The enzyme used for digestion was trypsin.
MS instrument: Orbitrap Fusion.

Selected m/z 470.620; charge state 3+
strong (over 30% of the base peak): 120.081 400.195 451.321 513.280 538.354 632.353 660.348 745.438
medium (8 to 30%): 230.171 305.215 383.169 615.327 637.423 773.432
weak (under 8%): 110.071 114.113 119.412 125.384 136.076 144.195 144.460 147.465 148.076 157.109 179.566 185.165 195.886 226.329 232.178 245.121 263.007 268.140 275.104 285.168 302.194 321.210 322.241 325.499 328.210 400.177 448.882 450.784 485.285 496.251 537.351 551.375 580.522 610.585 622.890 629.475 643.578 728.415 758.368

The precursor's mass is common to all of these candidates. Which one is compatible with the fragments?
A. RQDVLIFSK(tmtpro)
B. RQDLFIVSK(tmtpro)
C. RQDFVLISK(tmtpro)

RQDLFIVSK(tmtpro), option B. Matching b and y ions: 4 for A, 8 for B and 4 for C.

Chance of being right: 0.99
Ion assignments: imm. F at 120.081, b2-NH3 at 268.140, b2 at 285.168, tag ion at 305.215, b3-NH3 at 383.169, b3 at 400.195, y1 at 451.321, a4 at 485.285, b4-NH3 at 496.251, b4 at 513.280, y2 at 538.354, a5 at 632.353, y3 at 637.423, b5 at 660.348, a6 at 745.438, b6 at 773.432